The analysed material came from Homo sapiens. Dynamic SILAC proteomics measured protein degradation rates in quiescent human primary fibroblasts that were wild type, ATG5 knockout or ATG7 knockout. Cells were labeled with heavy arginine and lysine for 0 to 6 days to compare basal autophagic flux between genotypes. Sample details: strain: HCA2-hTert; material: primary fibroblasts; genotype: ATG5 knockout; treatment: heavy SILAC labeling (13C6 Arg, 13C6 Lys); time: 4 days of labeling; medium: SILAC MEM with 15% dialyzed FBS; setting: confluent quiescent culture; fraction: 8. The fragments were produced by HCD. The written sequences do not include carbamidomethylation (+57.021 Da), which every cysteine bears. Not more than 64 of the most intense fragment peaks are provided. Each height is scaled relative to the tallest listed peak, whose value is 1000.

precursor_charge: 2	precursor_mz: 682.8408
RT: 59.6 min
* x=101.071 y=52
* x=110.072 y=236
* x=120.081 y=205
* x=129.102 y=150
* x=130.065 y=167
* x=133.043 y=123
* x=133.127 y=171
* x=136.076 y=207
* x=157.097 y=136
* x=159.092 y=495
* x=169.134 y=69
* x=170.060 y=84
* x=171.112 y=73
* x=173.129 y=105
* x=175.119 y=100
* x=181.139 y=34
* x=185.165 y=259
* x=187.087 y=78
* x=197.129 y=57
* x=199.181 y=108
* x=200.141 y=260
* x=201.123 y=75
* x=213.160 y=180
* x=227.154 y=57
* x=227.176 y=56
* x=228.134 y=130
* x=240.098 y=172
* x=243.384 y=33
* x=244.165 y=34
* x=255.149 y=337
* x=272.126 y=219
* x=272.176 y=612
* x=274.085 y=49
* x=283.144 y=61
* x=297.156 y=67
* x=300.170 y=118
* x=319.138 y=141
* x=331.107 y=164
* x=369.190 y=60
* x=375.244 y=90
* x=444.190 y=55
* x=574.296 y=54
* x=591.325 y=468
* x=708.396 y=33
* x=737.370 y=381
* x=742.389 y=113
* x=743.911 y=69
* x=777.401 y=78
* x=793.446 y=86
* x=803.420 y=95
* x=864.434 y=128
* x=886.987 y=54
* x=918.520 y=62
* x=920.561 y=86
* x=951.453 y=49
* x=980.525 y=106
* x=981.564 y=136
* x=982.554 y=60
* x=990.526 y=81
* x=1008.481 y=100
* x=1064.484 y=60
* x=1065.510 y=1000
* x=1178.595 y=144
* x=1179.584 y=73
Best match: WLGGSSWPGYVR, 99%
PTMs: none | Elemental formula: C65H89N17O16 | Monoisotopic mass: 1363.6673 Da | Matched intensity: 39% | Backbone bonds with an ion: 8 of 11 | Protein's organism: Homo sapiens | Precursor neutral mass: 1363.667 Da
What each peak is: imm. Y 136.08, imm. W 159.09, y1 175.12, int LGG 228.13, a2 272.18, b2 300.17, y5-NH3 574.30, y5 591.33, y6 777.40, y7 864.43, y8 951.45, y9 1008.48, y10 1065.51, y11 1178.60